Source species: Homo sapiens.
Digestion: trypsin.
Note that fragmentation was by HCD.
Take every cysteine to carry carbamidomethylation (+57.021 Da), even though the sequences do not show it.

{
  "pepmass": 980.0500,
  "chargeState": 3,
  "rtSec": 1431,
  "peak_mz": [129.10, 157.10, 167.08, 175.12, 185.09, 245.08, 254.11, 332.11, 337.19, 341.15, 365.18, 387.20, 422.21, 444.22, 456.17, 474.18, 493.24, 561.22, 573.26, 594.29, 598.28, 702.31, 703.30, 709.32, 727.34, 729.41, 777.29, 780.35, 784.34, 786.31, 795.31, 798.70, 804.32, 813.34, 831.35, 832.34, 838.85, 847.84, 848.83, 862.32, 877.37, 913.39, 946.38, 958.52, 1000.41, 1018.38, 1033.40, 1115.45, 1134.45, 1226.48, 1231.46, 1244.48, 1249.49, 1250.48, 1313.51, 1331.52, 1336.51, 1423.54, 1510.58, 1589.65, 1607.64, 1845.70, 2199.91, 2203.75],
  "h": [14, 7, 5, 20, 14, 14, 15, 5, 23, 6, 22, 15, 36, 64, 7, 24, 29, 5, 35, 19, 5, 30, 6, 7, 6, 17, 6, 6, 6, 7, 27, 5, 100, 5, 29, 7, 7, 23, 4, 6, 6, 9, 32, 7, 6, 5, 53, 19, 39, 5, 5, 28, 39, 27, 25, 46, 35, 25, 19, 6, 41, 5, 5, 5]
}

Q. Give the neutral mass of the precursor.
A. Applying (m/z − 1.00728) × 3 yields 2937.128 Da.

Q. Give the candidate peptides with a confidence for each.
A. EPGVGATDADSDESPSSSDTSDEEEGPDR (confident, 99%)

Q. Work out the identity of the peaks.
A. 129.10 int. GV-CO | 157.10 int. GV | 167.08 int. SP-H2O | 175.12 y1 | 185.09 int. SP | 245.08 int. DE | 332.11 int. SDE | 365.18 b4-H2O | 387.20 y3 | 422.21 b5-H2O | 444.22 y4 | 474.18 int. PSSSD | 493.24 b6-H2O | 573.26 y5 | 594.29 b7-H2O | 702.31 y6 | 709.32 b8-H2O | 727.34 b8 | 780.35 b9-H2O | 795.31 y15-H2O 2+ | 804.32 y15 2+ | 813.34 y7-H2O | 831.35 y7 | 838.85 y16-H2O 2+ | 847.84 y16 2+ | 913.39 b10 | 946.38 y8 | 1000.41 b11 | 1033.40 y9 | 1115.45 b12 | 1134.45 y10 | 1226.48 b13-H2O | 1231.46 y11-H2O | 1244.48 b13 | 1249.49 y11 | 1313.51 b14-H2O | 1331.52 b14 | 1336.51 y12 | 1423.54 y13 | 1510.58 y14 | 1589.65 y15-H2O | 1607.64 y15

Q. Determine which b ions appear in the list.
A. b8, b10, b11, b12, b13 and b14.